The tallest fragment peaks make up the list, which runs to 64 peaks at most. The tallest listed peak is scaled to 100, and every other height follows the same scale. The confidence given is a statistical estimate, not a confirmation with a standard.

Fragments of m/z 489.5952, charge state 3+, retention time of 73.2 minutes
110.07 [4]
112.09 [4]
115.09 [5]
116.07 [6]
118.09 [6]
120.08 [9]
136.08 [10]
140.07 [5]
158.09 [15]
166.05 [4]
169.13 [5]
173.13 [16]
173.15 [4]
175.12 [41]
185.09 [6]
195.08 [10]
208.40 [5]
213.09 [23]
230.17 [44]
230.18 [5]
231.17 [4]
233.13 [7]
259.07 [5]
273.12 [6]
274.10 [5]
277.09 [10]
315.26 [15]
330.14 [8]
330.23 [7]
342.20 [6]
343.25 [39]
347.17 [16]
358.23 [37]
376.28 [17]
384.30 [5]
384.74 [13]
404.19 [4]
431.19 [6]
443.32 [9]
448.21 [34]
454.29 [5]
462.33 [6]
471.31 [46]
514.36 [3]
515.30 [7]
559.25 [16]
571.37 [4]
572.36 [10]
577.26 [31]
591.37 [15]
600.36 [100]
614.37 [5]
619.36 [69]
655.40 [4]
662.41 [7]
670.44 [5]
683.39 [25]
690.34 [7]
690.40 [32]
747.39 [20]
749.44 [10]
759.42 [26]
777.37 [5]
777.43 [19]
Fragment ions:
112.09	immonium R-NH3
120.08	immonium F
158.09	y1-NH3
175.12	y1
230.17	whole tag
273.12	y2-NH3
274.10	TGD internal
315.26	a1
330.14	y3-NH3
343.25	b1
347.17	y3
431.19	y4-NH3
448.21	y4
462.33	a2
559.25	y5-H2O
577.26	y5
591.37	a3
619.36	b3
662.41	a4
690.34	y6
690.40	b4
749.44	a5
759.42	b5-H2O
777.37	y7
777.43	b5
Assignment: [+229.1629]-LFEASIETGDR
ID confidence: 99%
Mods: a TMT 6/10/11-plex tag on the N-terminus; Molecular formula: C61[13C]4H104N15[15N]O22; Calculated mass: 1465.7616 Da; Bonds covered: 8 of 10; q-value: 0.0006; Protein match: Cytosol aminopeptidase (LAP3, P28838); Taxon: Homo sapiens; Measured neutral mass: 1465.764 Da

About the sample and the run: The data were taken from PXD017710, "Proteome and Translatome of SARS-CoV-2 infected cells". Sample from Homo sapiens. Experimental condition: run type: fraction series; material: cells; fraction: 3. Protease used: trypsin. MS/MS on Q Exactive HF, fragmentation by HCD.